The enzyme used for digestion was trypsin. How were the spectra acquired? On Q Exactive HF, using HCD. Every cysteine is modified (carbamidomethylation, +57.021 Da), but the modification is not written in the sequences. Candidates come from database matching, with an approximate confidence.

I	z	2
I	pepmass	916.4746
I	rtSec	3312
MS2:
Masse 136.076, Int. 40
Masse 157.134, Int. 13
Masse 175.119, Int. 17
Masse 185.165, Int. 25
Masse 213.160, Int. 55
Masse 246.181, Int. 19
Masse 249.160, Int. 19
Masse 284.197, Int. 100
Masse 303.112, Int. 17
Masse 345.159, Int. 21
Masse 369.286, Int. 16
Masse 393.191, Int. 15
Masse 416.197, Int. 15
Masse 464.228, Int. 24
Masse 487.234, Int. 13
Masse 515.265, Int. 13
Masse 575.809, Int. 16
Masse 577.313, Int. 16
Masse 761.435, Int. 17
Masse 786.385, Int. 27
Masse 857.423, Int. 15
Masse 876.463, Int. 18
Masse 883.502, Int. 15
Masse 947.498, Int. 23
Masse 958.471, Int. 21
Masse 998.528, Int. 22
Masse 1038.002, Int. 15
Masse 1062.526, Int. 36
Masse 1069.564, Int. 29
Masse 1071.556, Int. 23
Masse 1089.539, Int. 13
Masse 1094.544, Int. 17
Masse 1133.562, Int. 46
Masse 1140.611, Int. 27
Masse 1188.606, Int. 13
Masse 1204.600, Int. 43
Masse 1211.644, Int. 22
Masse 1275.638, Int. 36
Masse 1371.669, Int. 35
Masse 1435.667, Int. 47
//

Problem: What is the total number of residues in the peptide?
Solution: The peptide has 18 residues.

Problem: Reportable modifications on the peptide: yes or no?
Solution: Yes, namely oxidation on M17.

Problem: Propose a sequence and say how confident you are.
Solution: LVAICAAADADALLAAM(+15.99)R
Probability: 99%
Runners-up: none close

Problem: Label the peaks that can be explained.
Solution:
- 175.119: y1
- 393.191: y3
- 464.228: y4
- 577.313: y5
- 761.435: y7
- 876.463: y8
- 947.498: y9
- 1062.526: y10
- 1133.562: y11
- 1204.600: y12
- 1275.638: y13
- 1435.667: y14
- 213.160: b2
- 284.197: b3
- 883.502: y9-CH4SO
- 998.528: y10-CH4SO
- 1069.564: y11-CH4SO
- 1211.644: y13-CH4SO
- 1371.669: y14-CH4SO
- 185.165: a2
- 303.112: internal-CAA
- 345.159: internal-AIC
- 416.197: internal-AICA

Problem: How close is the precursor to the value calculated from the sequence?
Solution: m/z (calc) = 916.4739; error = +0.8 ppm.

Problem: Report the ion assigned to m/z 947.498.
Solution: The signal at m/z 947.498 corresponds to y9, namely the last 9 residues (ADALLAAMR), charge 1+.

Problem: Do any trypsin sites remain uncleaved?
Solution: No site was missed.